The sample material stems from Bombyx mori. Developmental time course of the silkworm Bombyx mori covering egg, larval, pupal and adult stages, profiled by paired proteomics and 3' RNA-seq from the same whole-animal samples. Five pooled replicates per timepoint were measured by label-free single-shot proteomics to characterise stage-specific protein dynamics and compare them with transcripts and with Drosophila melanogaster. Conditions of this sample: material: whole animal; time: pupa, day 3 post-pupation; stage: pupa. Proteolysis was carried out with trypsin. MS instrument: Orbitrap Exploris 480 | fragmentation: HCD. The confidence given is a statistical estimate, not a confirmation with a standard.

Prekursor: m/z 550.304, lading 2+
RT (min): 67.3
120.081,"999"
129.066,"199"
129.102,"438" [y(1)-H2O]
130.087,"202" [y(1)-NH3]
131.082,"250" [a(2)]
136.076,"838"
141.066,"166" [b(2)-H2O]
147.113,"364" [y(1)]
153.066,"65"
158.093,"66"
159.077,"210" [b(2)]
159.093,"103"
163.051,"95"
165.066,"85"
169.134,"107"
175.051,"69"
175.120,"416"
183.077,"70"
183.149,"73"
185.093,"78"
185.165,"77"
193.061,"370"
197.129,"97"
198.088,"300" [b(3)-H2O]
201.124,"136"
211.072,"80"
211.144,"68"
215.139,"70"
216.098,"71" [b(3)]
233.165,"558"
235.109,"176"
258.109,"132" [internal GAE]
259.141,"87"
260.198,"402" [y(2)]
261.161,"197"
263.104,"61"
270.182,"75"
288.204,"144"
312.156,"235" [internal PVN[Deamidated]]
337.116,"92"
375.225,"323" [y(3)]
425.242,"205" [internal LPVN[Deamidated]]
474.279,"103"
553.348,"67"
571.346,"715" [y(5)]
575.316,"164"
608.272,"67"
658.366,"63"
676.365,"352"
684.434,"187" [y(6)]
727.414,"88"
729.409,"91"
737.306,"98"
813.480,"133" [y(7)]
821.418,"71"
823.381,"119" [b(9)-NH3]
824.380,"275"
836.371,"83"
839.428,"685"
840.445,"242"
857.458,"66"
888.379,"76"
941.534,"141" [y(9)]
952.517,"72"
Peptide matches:
- GTGAELPVN[Deamidated]LK: 99%
Bond coverage: 8 of 10
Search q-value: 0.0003
Protein: Peptidase M20 dimerisation domain-containing protein (A0A8R2APB7)
Residues: 198-208
Residues the ladder does not order: G1-T2, P7-V8